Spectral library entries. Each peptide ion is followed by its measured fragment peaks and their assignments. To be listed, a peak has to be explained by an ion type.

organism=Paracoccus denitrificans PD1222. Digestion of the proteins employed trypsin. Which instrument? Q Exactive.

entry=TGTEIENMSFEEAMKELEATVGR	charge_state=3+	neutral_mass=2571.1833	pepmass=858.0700
Product m/z | Relative intensity | Annotation
:-: | :-: | :-:
213.087 | 335 | int(TE-H2O)
231.098 | 292 | int(TE)
242.114 | 479 | b3-H2O
260.124 | 380 | b3
371.158 | 598 | b4-H2O
389.168 | 727 | b4
432.261 | 157 | y4
474.255 | 153 | a5
484.239 | 275 | b5-H2O
502.253 | 143 | b5
503.295 | 463 | y5
632.333 | 317 | y6
745.422 | 382 | y7
848.915 | 670 | y15²⁺
874.467 | 588 | y8
914.440 | 273 | y16²⁺
971.460 | 567 | y17²⁺
1002.556 | 406 | y9
1026.969 | 166 | y18-H2O²⁺
1027.473 | 360 | y18-NH3²⁺
1035.980 | 999 | y18²⁺
1092.522 | 406 | y19²⁺
1093.022 | 616 | y19²⁺ M+1
1133.597 | 321 | y10
1204.640 | 321 | y11
1333.684 | 147 | y12
1462.718 | 149 | y13
ID confidence: secure, 99%

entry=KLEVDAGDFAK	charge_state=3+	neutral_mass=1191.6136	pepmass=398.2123
Product m/z | Relative intensity | Annotation
:-: | :-: | :-:
84.045 | 61 | immonium E-H2O
84.082 | 972 | immonium K-NH3
86.097 | 751 | immonium L/I
88.040 | 586 | immonium D
101.108 | 66 | a1
102.056 | 60 | immonium E
120.081 | 999 | immonium F
129.103 | 683 | y1-H2O
130.087 | 249 | y1-NH3
147.113 | 501 | y1
183.113 | 78 | y3²⁺
200.140 | 64 | y2-H2O
201.124 | 133 | y2-NH3
215.103 | 80 | int(VD)
215.139 | 63 | int(LE-CO)
218.150 | 313 | y2
242.186 | 128 | b2
243.134 | 69 | int(LE)
244.093 | 61 | int(DAG)
320.124 | 135 | int(GDF)
353.219 | 117 | b3-H2O
365.218 | 317 | y3
371.230 | 297 | b3
470.296 | 213 | b4
480.245 | 136 | y4
537.268 | 422 | y5
585.325 | 317 | b5
608.305 | 183 | y6
ID confidence: secure, 99%

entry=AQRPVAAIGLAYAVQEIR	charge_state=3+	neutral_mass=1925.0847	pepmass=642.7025
Product m/z | Relative intensity | Annotation
:-: | :-: | :-:
136.076 | 838 | immonium Y
143.118 | 163 | int(VA-CO)
157.134 | 142 | int(AI-CO)
171.113 | 255 | int(VA)
175.119 | 356 | y1
185.128 | 94 | int(AI)
197.129 | 111 | int(PV)
207.113 | 287 | int(AY-CO)
235.108 | 237 | int(AY)
288.204 | 210 | y2
334.176 | 84 | int(YAV)
417.246 | 125 | y3
432.757 | 279 | b9²⁺
489.304 | 165 | b10²⁺
545.306 | 351 | y4
623.358 | 102 | b6
644.372 | 581 | y5
694.401 | 428 | b7
715.411 | 710 | y6
807.481 | 139 | b8
864.506 | 999 | b9
878.475 | 879 | y7
949.503 | 500 | y8
977.595 | 149 | b10
1048.630 | 296 | b11
1119.606 | 167 | y10
ID confidence: secure, 99%

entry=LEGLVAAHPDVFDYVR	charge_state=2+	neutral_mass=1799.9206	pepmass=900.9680
Product m/z | Relative intensity | Annotation
:-: | :-: | :-:
136.077 | 92 | immonium Y
175.119 | 272 | y1
243.134 | 156 | b2
247.146 | 72 | int(VF)
280.139 | 69 | int(AAH)
300.157 | 317 | b3
385.246 | 265 | a4
399.226 | 210 | int(EGLV)
413.239 | 158 | b4
437.252 | 298 | y3
574.280 | 74 | y9²⁺
791.440 | 295 | b8
798.415 | 179 | y6
1010.496 | 999 | y8
1147.558 | 401 | y9
1201.557 | 81 | y10-NH3
1218.586 | 297 | y10
1289.619 | 545 | y11
ID confidence: secure, 99%